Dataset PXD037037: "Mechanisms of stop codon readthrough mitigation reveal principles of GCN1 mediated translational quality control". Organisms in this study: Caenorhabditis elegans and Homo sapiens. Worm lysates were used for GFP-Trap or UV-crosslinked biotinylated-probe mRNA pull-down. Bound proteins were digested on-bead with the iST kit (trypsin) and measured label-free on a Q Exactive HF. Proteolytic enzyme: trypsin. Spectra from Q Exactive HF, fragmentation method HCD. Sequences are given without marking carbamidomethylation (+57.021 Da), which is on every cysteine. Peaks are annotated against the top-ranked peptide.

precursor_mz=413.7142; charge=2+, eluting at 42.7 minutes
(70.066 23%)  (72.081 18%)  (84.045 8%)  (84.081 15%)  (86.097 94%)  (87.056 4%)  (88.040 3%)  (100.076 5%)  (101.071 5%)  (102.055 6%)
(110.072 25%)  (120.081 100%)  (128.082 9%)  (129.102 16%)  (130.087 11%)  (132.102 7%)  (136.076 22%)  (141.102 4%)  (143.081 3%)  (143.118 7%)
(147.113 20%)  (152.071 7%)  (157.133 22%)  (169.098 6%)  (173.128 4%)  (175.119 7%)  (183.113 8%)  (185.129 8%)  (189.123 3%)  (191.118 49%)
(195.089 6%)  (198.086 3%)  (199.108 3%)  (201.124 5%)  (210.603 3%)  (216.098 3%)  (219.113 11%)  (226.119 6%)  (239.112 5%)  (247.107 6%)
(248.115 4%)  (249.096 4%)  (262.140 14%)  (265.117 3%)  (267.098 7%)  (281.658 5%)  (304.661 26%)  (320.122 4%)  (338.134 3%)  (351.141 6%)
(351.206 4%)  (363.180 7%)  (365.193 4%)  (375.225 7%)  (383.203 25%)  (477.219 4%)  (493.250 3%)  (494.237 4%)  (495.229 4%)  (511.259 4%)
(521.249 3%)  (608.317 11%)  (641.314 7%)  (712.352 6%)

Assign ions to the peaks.
70.066	Imm-P
84.045	Imm-Q-17
86.097	Imm-L/I
101.071	Imm-Q
110.072	Imm-H
120.081	Imm-F
132.102	y1
141.102	int(AP-28)
169.098	int(AP)
189.123	y2
191.118	a2
195.089	int(HG)
219.113	b2
226.119	int(PQ)
304.661	y6(2+)
363.180	int(PQH)
365.193	y4-18
383.203	y4
477.219	int(PQHGG)
494.237	y5-17
511.259	y5
608.317	y6

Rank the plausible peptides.
FAPQHGGL
Est. probability: 0.98